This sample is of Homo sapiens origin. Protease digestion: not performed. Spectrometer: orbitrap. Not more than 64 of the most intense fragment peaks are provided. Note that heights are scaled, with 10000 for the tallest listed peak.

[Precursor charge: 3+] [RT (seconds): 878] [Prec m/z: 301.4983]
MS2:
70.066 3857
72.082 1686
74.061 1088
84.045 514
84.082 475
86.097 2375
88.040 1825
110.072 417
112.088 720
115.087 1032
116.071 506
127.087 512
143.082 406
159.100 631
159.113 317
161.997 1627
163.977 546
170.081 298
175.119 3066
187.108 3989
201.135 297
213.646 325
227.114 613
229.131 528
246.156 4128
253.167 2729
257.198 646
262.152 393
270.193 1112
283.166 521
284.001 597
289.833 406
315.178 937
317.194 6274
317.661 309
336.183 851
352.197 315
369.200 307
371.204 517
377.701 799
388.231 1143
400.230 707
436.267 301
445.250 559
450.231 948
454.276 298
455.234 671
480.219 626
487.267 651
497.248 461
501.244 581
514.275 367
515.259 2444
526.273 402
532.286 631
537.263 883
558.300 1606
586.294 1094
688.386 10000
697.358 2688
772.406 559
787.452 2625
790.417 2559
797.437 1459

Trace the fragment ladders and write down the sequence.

The neutral mass calculated from the precursor m/z 301.4983 and charge 3+ is 901.473 Da.

y ions in order from the C-terminus, measured from water plus a proton (19.018):
y1 175.119: +156.101 = R
y2 246.156: +71.037 = A
y3 317.194: +71.038 = A
y4 388.231: +71.037 = A
y5 445.250: +57.019 = G
y6 532.286: +87.036 = S
y7 688.386: +156.100 = R
y8 787.452: +99.066 = V
Last y ion to MH+: 115.03 = D

b ions, from the N-terminus, starting at a proton (1.007):
b ion 371.204: +370.197 = residues not identified by this step
b ion 515.259: +144.055 = possibly G + S
b ion 586.294: +71.035 = A
(MH+ - H2O) less the final b ion: 298.18 = residues not identified by this step

The spectrum is assigned to DVRSGAAAR, calculated mass 901.473 Da.

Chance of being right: 0.99
Marked peaks: 72.082 Imm-V; 88.040 a1; 112.088 Imm-R-NH3; 115.087 int. AA-CO; 143.082 int. AA; 159.100 y3²⁺; 175.119 y1; 187.108 a2; 229.131 y2-NH3; 246.156 y2; 317.194 y3; 336.183 y7-NH3²⁺; 371.204 b3; 388.231 y4; 400.230 int. VRSG; 445.250 y5; 497.248 b5-H2O; 514.275 y6-H2O; 515.259 b5; 532.286 y6; 558.300 a6; 586.294 b6; 688.386 y7; 787.452 y8